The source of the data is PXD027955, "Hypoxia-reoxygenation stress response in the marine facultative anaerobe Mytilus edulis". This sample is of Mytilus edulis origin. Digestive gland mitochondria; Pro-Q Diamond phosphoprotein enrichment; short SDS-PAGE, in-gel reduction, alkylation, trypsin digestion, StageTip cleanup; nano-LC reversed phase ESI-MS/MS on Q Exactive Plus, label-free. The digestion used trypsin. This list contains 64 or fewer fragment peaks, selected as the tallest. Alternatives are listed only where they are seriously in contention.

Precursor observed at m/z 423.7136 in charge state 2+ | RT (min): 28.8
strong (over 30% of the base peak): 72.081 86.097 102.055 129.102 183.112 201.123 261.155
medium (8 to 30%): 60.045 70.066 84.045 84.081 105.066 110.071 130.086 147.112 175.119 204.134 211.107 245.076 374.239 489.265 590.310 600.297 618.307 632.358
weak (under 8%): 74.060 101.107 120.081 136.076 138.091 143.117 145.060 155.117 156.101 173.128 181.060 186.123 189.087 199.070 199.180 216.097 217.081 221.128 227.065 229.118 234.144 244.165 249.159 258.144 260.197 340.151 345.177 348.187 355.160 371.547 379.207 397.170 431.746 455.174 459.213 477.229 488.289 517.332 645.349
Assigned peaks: y1 (147.112); y2 (204.134); y3 (261.155); y4 (374.239); y5 (489.265); y6 (618.307); b2 (229.118); y1-H2O (129.102); y1-NH3 (130.086); y2-H2O (186.123); y6-H2O (600.297); b2-H2O (211.107); b3-H2O (340.151); b4-H2O (455.174); a1 (102.055); a2 (201.123); int ED-CO (217.081); int ED-H2O (227.065); int ED (245.076); imm. V (72.081); imm. E-H2O (84.045); imm. K-NH3 (84.081); imm. L/I (86.097); imm. K (101.107)
First choice: EVEDLGGK (secure)
Bond coverage: 6 of 7
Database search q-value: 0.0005
Protein match: Hydroxysteroid dehydrogenase-like protein 2 (MEDL_53305, A0A8S3U654)
Residues: 60-67
Organism: Mytilus edulis